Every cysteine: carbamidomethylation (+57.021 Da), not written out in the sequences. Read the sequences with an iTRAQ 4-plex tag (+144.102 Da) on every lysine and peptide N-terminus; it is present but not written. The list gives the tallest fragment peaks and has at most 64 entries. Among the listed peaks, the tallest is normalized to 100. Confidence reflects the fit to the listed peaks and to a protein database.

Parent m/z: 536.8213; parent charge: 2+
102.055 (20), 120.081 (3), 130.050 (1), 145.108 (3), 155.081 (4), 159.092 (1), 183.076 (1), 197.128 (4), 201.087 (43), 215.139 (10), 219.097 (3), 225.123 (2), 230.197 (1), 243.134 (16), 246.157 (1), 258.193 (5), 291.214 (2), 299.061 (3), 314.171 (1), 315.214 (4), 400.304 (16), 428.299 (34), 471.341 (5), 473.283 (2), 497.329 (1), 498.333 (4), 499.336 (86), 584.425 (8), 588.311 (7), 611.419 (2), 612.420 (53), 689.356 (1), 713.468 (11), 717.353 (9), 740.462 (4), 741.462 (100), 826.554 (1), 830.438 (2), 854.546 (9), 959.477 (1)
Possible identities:
#1 LGLALELEA, high
Precursor mass error: -1.6 ppm
Explained intensity: 88%
Bonds covered: 7 of 8
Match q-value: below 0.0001
From protein: Non-selective voltage-gated ion channel VDAC2 (Vdac2, Q60930)
Organism: Mus musculus
Peaks accounted for:
102.055: immonium E
145.108: whole tag
201.087: y2-H2O
215.139: LE-CO internal
219.097: y2
225.123: LE-H2O internal
230.197: a1
243.134: LE internal
258.193: b1
314.171: y3-H2O
315.214: b2
400.304: a3
428.299: b3
471.341: a4
499.336: b4
584.425: a5
612.420: b5
713.468: a6
741.462: b6
826.554: a7
854.546: b7

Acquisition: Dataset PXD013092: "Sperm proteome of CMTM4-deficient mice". The sample comes from Mus musculus. Recorded for this sample: material: sperm; itraq mix: Cmtm4 knockout and wild type. Digestion: trypsin. Mass spectrometer: Q Exactive.